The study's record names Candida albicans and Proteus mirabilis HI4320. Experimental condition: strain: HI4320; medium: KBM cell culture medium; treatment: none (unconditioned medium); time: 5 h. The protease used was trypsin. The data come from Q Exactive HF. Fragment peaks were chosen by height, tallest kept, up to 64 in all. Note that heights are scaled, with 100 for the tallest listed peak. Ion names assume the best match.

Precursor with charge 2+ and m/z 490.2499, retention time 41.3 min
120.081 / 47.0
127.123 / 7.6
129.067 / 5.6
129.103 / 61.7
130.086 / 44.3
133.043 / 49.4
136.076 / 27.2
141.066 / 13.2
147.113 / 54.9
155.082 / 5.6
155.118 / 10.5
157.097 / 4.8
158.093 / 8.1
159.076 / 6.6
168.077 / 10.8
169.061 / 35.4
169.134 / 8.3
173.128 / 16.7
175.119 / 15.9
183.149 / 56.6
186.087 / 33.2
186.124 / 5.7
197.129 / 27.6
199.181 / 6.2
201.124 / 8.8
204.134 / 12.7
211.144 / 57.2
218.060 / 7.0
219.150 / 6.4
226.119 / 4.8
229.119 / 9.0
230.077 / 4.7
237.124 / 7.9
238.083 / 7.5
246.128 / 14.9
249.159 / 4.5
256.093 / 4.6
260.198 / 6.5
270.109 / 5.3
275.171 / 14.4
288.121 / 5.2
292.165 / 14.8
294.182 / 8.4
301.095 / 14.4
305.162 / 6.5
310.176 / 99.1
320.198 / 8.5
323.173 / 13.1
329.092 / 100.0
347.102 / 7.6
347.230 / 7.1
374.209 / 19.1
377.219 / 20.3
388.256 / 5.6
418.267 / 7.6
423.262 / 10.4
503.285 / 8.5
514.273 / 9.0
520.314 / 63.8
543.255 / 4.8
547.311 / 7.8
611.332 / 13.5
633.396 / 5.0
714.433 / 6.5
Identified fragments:
y1 +K: 147.113
y2 +Y: 310.176
y3 +I: 423.262
y4 +P: 520.314
y5 +I: 633.396
b3 +EGC[Carbamidomethyl]: 347.102
y1-H2O: 129.103
y1-NH3: 130.086
y2-H2O: 292.165
y4-NH3: 503.285
b2-H2O: 169.061
b3-H2O: 329.092
a2: 159.076
internal-PIY: 374.209
imm C(cam): 133.043
imm Y: 136.076
Peptide call: EGC[Carbamidomethyl]IPIYK
Est. probability: 99%
Could also be: none
Modified residues: carbamidomethylation on C3; Elemental formula: C44H70N10O13S; Calculated mass: 978.4845 Da; Precursor mass error: +0.8 ppm; Bonds covered: 5 of 7; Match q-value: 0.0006; Protein: Uncharacterized protein (PMI2757, B4EYS1); Protein positions: 117-124; Taxon: Proteus mirabilis; Observed mass: 978.485 Da